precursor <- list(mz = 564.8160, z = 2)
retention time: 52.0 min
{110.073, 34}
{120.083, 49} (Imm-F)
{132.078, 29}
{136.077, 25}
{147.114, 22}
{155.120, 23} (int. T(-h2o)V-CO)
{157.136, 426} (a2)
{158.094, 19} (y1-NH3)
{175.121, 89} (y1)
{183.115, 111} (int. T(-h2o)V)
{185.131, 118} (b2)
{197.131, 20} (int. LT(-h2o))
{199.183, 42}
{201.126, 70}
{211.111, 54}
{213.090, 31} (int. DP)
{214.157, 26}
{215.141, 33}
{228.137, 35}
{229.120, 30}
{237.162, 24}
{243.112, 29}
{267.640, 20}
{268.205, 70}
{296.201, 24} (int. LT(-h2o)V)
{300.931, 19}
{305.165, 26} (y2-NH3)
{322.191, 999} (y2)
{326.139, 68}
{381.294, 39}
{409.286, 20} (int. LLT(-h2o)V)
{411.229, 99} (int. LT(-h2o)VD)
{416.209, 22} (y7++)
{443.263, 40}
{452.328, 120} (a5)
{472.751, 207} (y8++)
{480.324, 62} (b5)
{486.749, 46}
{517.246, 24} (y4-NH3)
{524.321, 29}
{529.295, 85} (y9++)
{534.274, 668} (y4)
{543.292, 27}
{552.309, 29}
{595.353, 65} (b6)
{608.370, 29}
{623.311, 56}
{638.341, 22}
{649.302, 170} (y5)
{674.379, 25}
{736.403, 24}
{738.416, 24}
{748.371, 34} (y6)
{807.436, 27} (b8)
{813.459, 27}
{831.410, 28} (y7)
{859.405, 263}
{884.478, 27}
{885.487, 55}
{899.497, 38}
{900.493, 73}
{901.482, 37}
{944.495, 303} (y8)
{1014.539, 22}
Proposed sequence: ALLT(-h2o)VDPDFR
Confidence: probable, 90%
Molecular formula: C52H81N13O15
Monoisotopic mass: 1127.5975 Da
Mass error: +17.7 ppm
Explained intensity: 71%
Bonds covered: 8 of 9
Protein's organism: Leuconostoc gelidum

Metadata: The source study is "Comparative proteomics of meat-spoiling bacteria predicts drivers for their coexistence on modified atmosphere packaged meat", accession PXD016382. The sample: material: bacterial cells; medium: meat simulation medium; time: exponential growth phase. The enzyme used for digestion was trypsin. The instrument was Q Exactive HF-X, and the fragmentation method was HCD.